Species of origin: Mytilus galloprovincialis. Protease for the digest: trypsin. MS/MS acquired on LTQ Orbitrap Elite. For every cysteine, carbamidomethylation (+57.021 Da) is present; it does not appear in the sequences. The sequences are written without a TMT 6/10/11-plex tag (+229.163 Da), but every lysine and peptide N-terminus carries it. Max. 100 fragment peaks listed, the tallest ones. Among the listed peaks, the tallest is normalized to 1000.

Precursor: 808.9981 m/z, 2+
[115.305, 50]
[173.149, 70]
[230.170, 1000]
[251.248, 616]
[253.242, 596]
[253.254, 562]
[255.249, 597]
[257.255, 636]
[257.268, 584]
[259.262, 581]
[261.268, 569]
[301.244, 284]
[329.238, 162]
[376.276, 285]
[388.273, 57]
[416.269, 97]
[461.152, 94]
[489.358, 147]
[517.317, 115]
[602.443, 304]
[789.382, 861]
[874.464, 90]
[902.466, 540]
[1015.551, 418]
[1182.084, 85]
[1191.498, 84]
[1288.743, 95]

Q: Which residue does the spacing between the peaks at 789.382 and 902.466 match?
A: Gap of 113.084 observed, consistent with residue mass 113.084 for leucine or isoleucine (L/I).

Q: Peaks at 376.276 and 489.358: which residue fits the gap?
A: Measured gap 113.082 versus residue mass 113.084: a match to leucine or isoleucine (L/I).

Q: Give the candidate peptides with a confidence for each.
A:
1. VSEEDLILLK, near certain

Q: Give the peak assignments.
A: y1 376.276; y2 489.358; y3 602.443; b1 329.238; b2 416.269; b5 789.382; b6 902.466; b7 1015.551; a1 301.244; a2 388.273; a3 517.317; internal SEED 461.152; intact tag 230.170

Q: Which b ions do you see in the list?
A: b1, b2, b5, b6 and b7.

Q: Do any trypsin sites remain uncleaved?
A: None.

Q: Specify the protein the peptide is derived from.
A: Solute carrier family 12 (Sodium/potassium/chloride transporter), member 2 (MGAL_10B055139, A0A8B6G0F6), residues 937 to 946.

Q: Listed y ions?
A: y1, y2 and y3.